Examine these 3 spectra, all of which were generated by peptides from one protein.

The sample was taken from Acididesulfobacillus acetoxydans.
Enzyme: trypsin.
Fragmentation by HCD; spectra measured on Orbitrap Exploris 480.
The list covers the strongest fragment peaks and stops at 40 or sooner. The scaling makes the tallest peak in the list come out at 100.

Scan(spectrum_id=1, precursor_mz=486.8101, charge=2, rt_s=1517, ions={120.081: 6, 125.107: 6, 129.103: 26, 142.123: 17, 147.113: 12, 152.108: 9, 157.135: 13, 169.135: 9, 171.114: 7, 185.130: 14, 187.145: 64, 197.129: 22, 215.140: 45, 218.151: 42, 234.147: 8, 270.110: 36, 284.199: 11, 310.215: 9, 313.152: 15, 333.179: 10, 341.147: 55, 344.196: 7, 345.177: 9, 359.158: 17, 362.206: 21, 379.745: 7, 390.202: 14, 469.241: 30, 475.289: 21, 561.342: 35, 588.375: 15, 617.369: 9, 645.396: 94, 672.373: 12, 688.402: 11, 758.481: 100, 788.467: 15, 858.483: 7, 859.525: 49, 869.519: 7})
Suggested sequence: LTLGLIQSK - 99%
Interpreted peaks:
y(1) +K	147.11
y(2) +S	234.15
y(3) +Q	362.21
y(4) +I	475.29
y(5) +L	588.38
y(6) +G	645.40
y(7) +L	758.48
y(7)++	379.75
y(8) +T	859.53
b(2) +LT	215.14
y(1)-H2O	129.10
y(3)-H2O	344.20
y(3)-NH3	345.18
b(2)-H2O	197.13
b(3)-H2O	310.22
a(2)	187.15
int(LG)	171.11
int(LGL)	284.20

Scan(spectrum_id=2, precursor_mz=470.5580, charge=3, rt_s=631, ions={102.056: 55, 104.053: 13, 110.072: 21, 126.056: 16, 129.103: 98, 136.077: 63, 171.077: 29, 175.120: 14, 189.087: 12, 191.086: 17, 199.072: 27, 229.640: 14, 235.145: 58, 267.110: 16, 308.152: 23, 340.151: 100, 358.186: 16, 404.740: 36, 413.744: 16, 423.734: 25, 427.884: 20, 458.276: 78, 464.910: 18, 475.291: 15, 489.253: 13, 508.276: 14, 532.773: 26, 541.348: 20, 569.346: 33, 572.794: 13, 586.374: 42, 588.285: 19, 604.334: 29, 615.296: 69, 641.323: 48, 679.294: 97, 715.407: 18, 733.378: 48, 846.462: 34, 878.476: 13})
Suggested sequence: ESESMLEEAKEK - 99%
Interpreted peaks:
y(4)	475.29
y(5) +E	604.33
y(6) +E	733.38
y(7) +L	846.46
y(7)++	423.73
y(8)++ +M	489.25
y(9)++ +S	532.77
y(1)-H2O	129.10
y(6)-H2O++	358.19
y(10)-H2O++	588.29
b(2)-H2O	199.07
a(1)	102.06
a(2)	189.09
Imm-M	104.05

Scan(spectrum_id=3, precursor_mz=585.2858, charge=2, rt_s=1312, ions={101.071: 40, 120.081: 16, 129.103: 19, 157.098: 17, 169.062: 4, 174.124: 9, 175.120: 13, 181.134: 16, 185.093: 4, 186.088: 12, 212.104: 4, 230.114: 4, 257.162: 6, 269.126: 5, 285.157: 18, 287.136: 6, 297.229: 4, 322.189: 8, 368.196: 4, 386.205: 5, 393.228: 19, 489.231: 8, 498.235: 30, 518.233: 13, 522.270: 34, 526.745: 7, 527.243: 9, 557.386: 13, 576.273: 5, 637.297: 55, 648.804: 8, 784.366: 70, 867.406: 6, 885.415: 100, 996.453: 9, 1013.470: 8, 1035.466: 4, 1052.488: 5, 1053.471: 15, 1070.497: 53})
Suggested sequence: VGQTFDEAFR - 99%
Interpreted peaks:
y(1) +R	175.12
y(2) +F	322.19
y(3) +A	393.23
y(4) +E	522.27
y(5) +D	637.30
y(6) +F	784.37
y(7) +T	885.42
y(8) +Q	1013.47
y(9) +G	1070.50
b(2) +VG	157.10
b(3) +Q	285.16
b(4) +T	386.21
y(7)-H2O	867.41
y(8)-NH3	996.45
y(8)-H2O++	498.24
y(9)-H2O	1052.49
y(9)-NH3	1053.47
y(9)-H2O++	526.75
y(9)-NH3++	527.24
b(4)-H2O	368.20
a(2)	129.10
a(3)	257.16
int(GQ)	186.09
int(QT-H2O)	212.10
int(QT)	230.11
int(GQT-H2O)	269.13
int(GQT)	287.14
Imm-Q	101.07
Imm-F	120.08

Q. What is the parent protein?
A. Ribonuclease J (rnj, A0A8S0W4M4).

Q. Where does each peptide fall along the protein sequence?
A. LTLGLIQSK (97-105), VGQTFDEAFR (209-218), ESESMLEEAKEK (494-505).

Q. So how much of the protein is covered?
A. They cover 31 of 554 residues (6%).